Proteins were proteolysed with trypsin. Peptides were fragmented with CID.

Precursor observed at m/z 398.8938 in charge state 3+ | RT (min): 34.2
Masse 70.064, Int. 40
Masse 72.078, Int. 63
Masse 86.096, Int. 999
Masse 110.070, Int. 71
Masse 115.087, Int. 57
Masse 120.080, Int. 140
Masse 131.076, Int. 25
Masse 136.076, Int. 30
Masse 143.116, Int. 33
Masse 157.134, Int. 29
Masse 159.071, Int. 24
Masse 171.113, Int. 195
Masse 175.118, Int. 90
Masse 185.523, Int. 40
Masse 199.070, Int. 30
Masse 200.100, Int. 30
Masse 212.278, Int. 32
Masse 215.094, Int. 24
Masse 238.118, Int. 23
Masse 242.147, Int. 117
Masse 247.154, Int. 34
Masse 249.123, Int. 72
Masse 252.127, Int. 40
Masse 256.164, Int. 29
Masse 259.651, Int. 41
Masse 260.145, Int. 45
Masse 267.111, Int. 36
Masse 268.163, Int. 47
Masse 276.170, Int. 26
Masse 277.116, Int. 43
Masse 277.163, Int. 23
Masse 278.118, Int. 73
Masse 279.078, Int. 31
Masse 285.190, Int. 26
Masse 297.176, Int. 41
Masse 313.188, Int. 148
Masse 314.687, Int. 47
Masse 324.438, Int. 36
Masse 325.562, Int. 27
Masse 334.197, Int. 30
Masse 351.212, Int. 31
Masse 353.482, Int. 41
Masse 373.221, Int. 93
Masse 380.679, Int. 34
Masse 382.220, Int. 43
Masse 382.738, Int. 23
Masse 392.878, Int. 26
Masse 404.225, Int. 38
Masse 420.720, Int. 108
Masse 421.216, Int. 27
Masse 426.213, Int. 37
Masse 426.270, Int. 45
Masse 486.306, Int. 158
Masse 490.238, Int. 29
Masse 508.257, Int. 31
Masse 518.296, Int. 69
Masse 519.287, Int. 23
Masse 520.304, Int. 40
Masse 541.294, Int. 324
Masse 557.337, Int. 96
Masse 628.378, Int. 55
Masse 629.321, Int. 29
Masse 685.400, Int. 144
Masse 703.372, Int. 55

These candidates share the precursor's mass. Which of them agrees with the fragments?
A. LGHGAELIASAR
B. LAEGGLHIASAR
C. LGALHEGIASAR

Answer: C, LGALHEGIASAR. Matching the b and y ions to the spectrum gives 4 for A, 3 for B and 7 for C.

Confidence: firm
Peaks accounted for: imm L/I 86.096 | imm H 110.070 | a2 143.116 | b2 171.113 | y1 175.118 | b3 242.147 | y4 404.225 | y8^2 420.720 | y11^2 541.294 | y7 703.372
Further peaks fit a co-eluting peptide: LGAALPTR, charge 2, m/z 399.75; its peaks: b4 313.188 | y3 373.221 | b5 426.270 | y4 486.306 | y5 557.337 | y6 628.378 | y7 685.400